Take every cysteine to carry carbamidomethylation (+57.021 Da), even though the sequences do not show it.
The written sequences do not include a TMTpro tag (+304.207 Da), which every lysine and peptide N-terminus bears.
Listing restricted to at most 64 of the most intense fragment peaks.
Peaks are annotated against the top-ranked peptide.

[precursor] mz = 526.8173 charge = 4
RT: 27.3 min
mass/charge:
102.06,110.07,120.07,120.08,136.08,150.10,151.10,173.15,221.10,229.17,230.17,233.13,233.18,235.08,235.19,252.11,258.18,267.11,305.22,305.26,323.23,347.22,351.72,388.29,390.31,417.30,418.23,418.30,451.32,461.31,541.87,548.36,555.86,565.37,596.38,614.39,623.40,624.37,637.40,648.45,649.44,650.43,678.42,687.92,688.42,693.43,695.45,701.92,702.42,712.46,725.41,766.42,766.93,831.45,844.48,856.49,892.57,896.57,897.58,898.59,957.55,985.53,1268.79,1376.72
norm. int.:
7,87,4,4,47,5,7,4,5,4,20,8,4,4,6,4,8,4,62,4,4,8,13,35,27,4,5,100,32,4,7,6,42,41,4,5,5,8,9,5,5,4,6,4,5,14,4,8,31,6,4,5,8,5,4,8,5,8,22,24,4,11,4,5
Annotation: y1+ at 451.32 | y2+ at 565.37 | y3+ at 702.42 | y3++ at 351.72 | b1+ at 418.30 | b3+ at 678.42 | b4++ at 555.86 | b5++ at 637.40 | b6++ at 701.92 | a1+ at 390.31 | a3+ at 650.43 | HN internal at 252.11 | EH internal at 267.11 | YK internal at 596.38 | PYK internal at 693.43 | PYKY internal at 856.49 | PYKYE internal at 985.53 | imm(E) at 102.06 | imm(H) at 110.07 | imm(Y) at 136.08 | intact tag at 305.22
Possible peptides:
  IPYKYEHNK (almost certain, 99%)
Modifications: only the fixed ones
Molecular formula: C80[13C]21H157N17[15N]6O24
Precursor error: +4.9 ppm
Bonds covered: 7 of 8
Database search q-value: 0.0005
Observed mass: 2103.240 Da

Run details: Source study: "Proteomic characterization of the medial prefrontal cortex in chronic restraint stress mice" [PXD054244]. Source organism: Mus musculus. The sample: material: medial prefrontal cortex. The proteins had been digested by trypsin. Mass spectrometer used: Orbitrap Fusion Lumos.